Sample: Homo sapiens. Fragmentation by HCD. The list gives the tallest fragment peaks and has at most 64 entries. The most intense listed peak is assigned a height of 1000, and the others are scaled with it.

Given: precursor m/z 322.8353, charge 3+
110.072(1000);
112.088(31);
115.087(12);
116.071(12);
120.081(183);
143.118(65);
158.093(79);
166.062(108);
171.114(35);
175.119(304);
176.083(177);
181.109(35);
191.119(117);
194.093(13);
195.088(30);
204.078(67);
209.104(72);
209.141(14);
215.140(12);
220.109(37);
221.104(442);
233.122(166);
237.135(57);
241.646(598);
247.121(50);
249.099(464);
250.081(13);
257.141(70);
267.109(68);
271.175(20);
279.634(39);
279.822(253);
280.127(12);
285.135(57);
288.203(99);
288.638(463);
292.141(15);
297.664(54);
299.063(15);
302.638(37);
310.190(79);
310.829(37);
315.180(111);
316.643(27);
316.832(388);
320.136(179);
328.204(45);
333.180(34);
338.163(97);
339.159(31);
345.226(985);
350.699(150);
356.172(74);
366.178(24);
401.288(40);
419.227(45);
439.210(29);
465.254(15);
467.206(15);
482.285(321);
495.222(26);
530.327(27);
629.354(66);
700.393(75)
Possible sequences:
1. EHAFHGLR - near certain, 99%
Formula: C43H63N15O11
Calculated monoisotopic mass: 965.4831 Da
Bond coverage: 7 of 7
Organism: Homo sapiens
Neutral mass: 965.484 Da
Peak assignments: 110.072 is H immonium | 112.088 is R-NH3 immonium | 120.081 is F immonium | 143.118 is int. GL-CO | 158.093 is y1-NH3 | 171.114 is int. GL | 175.119 is y1 | 181.109 is int. HA-CO | 195.088 is int. HG | 209.104 is int. HA | 241.646 is y4++ | 249.099 is b2-H2O | 257.141 is int. FH-CO | 267.109 is b2 | 271.175 is y2-NH3 | 279.822 is y7+++ | 285.135 is int. FH | 288.203 is y2 | 302.638 is b5-H2O++ | 315.180 is y5++ | 316.832 is prec-H2O+++ | 320.136 is b3-H2O | 345.226 is y3 | 350.699 is y6++ | 356.172 is int. HAF | 419.227 is y7++ | 465.254 is y4-NH3 | 467.206 is b4-H2O | 482.285 is y4 | 629.354 is y5 | 700.393 is y6